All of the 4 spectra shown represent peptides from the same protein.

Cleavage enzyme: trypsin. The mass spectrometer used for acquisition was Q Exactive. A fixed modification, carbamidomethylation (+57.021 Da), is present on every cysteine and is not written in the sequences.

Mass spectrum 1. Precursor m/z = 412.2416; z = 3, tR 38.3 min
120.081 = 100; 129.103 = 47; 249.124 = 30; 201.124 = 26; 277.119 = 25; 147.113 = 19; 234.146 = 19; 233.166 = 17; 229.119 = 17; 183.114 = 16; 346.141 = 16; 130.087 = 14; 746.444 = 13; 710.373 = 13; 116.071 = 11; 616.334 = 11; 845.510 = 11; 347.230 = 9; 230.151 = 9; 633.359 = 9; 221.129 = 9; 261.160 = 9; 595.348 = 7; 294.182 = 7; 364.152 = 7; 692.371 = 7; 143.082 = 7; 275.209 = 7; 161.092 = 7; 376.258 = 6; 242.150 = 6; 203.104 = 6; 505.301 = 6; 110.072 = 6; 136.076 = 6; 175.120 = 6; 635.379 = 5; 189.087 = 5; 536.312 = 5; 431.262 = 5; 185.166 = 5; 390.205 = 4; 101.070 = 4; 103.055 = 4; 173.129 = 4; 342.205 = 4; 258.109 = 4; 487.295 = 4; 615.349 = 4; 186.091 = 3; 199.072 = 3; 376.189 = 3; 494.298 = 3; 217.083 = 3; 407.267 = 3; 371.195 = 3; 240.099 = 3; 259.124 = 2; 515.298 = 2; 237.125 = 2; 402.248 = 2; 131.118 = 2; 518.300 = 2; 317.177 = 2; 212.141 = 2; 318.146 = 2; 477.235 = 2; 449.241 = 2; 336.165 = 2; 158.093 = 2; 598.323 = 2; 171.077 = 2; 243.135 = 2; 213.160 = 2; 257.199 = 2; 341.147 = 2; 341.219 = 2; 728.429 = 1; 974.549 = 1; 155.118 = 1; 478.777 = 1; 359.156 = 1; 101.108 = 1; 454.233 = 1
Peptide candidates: {"IFEVLQETKK": "99%"}
Assignments:
101.07,Q immonium
101.11,K immonium
120.08,F immonium
129.10,y1-H2O
130.09,y1-NH3
147.11,y1
233.17,a2
257.20,y2-H2O
261.16,b2
275.21,y2
341.15,int QET-H2O
341.22,int VLQ
342.21,int EVL
359.16,int QET
371.20,int LQE
376.19,int FEV
376.26,y3
390.21,b3
478.78,y8-H2O++
487.30,y4-H2O
505.30,y4
615.35,y5-H2O
616.33,y5-NH3
633.36,y5
728.43,y6-H2O
746.44,y6
845.51,y7
974.55,y8

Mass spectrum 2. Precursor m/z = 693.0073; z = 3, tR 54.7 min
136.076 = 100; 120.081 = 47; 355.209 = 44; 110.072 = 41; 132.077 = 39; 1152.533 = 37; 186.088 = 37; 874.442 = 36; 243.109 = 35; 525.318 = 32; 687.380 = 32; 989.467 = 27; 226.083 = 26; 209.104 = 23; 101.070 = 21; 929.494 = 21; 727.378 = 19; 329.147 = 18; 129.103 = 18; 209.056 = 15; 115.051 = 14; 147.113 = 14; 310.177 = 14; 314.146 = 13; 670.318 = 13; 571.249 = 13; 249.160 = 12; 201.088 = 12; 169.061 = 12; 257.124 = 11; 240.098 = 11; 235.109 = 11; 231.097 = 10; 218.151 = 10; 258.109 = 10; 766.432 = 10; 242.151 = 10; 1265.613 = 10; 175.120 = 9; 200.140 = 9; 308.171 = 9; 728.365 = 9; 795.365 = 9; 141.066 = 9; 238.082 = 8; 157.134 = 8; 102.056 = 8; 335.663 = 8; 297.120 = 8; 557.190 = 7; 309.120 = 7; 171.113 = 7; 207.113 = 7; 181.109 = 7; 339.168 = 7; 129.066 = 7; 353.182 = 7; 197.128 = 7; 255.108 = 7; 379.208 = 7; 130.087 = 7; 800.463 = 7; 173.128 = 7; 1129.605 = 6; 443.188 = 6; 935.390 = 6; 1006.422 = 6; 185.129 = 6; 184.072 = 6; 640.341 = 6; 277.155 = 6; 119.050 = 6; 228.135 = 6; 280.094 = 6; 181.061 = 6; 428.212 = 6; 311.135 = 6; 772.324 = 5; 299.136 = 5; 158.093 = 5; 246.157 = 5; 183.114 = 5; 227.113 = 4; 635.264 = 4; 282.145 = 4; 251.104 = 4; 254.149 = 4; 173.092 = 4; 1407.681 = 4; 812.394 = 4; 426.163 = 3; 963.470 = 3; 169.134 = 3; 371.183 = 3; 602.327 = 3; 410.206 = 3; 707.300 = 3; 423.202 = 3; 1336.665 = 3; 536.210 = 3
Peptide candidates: {"NQAEQVAAIYDFSDGLHAK": "99%"}
Assignments:
101.07,Q immonium
102.06,E immonium
110.07,H immonium
120.08,F immonium
129.10,y1-H2O
130.09,y1-NH3
136.08,Y immonium
147.11,y1
157.13,int AI-CO
171.11,int VA
173.09,int AE-CO
181.11,int HA-CO
185.13,int AI
200.14,y2-H2O
201.09,int AE
207.11,int FS-CO
209.10,int HA
218.15,y2
226.08,b2-NH3
228.14,int QV
235.11,int FS
240.10,int EQ-H2O
242.15,int VAA
243.11,b2
249.16,int IY-CO
258.11,int EQ
277.16,int IY
297.12,b3-NH3
308.17,int GLH
311.14,int QAE-H2O
314.15,b3
329.15,int QAE
355.21,y3
379.21,int GLHA
423.20,int DGLH
426.16,b4-NH3
428.21,int AEQV
443.19,b4
525.32,y5
571.25,b5
640.34,y6
670.32,b6
727.38,y7
795.37,b8-NH3
812.39,b8
874.44,y8
989.47,y9
1152.53,y10
1265.61,y11
1336.67,y12
1407.68,y13

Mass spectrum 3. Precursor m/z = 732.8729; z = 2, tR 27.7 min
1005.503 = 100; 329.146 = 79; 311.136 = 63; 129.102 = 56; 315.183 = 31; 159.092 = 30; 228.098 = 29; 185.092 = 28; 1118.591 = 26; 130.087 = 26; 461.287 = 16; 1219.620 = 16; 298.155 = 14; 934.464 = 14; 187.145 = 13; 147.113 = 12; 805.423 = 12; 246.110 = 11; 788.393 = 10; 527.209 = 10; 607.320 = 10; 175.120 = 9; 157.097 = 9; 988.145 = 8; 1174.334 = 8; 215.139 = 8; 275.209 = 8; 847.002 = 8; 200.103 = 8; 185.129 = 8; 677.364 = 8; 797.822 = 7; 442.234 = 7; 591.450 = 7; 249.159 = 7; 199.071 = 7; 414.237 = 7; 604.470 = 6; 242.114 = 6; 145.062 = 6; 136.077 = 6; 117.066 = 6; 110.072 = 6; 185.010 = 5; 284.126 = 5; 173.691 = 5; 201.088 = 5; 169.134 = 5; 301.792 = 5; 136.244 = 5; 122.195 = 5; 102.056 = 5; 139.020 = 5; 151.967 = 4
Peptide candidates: {"SGTTIAEQSEWKK": "99%"}
Assignments:
102.06,E immonium
117.07,a2
129.10,y1-H2O
130.09,y1-NH3
145.06,b2
147.11,y1
159.09,W immonium
185.13,int IA
187.15,int TI-CO
201.09,int AE
215.14,int TI
228.10,b3-H2O
246.11,b3
275.21,y2
315.18,int WK
329.15,b4-H2O
442.23,b5-H2O
461.29,y3
677.36,y5
788.39,b8
805.42,y6
934.46,y7
1005.50,y8
1118.59,y9
1219.62,y10

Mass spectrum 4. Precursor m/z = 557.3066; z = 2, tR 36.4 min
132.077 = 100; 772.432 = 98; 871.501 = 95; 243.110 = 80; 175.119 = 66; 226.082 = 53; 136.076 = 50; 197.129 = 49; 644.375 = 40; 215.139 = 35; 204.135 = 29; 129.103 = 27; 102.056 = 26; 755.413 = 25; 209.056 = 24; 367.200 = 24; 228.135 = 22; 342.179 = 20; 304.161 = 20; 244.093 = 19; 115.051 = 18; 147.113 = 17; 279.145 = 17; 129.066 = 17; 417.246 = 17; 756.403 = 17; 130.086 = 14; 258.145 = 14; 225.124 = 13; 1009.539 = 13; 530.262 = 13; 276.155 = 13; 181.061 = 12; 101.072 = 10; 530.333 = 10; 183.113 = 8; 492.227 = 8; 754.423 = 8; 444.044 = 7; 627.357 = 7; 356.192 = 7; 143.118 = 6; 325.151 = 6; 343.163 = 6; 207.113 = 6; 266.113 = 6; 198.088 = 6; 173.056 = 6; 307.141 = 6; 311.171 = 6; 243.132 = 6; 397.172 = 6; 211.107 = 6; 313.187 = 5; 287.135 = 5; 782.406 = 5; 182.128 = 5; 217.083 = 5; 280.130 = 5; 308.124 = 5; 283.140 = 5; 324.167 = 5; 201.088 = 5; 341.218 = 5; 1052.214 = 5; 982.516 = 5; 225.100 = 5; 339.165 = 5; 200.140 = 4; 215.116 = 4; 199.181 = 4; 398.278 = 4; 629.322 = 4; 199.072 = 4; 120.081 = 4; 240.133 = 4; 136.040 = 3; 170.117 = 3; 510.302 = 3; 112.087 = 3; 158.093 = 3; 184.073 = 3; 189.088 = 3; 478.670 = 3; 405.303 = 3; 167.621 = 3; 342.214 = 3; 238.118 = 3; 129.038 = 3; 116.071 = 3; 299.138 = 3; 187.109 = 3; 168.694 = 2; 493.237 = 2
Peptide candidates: {"NQVQNLIER": "99%"}
Assignments:
101.07,Q immonium
102.06,E immonium
112.09,R-NH3 immonium
158.09,y1-NH3
175.12,y1
200.14,int QV-CO
215.12,a2
215.14,int IE-CO
225.10,b2-H2O
225.12,int IE-H2O
226.08,b2-NH3
228.14,int QV
243.11,b2
243.13,int IE
287.14,y2-NH3
304.16,y2
324.17,b3-H2O
325.15,b3-NH3
341.22,int NLI
342.18,b3
356.19,int QVQ
417.25,y3
530.33,y4
644.38,y5
754.42,y6-H2O
755.41,y6-NH3
772.43,y6
871.50,y7

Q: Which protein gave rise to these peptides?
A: Guanylate cyclase domain-containing protein (HMPREF9195_00536, A0AA87NSV4, Treponema medium).

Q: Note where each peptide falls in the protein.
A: SGTTIAEQSEWKK (195-207), NQVQNLIER (212-220), NQAEQVAAIYDFSDGLHAK (271-289), IFEVLQETKK (709-718).

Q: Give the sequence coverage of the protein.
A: 6% (51 of 790 residues).